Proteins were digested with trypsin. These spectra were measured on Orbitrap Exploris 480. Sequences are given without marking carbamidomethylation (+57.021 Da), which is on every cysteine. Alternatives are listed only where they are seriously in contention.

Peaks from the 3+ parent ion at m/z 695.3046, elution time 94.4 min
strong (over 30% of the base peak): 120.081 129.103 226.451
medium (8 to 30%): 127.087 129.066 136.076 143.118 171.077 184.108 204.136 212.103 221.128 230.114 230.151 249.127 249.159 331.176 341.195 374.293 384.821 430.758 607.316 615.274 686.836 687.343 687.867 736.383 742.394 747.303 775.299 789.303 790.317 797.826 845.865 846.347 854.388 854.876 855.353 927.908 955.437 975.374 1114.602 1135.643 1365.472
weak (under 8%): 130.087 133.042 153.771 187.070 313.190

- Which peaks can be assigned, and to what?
  - 204.14: y2
- 341.20: y3
- 615.27: y5
- 775.30: y6
- 846.35: y7
- 975.37: y8
- 747.30: y12++
- 797.83: y13++
- 927.91: y15++
- 129.07: b2
- 230.11: b3
- 129.10: y1-H2O
- 130.09: y1-NH3
- 789.30: y13-NH3++
- 845.87: y14-NH3++
- 212.10: b3-H2O
- 120.08: immonium F
- 133.04: immonium C(cam)

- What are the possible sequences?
  AGTFLTKTECEACNCHGK [0.99]

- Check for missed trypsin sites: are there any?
  Missed cleavage count: 1; located after K7.

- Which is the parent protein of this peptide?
  Laminin subunit alpha-2 (LAMA2, P24043), residues 332 to 349.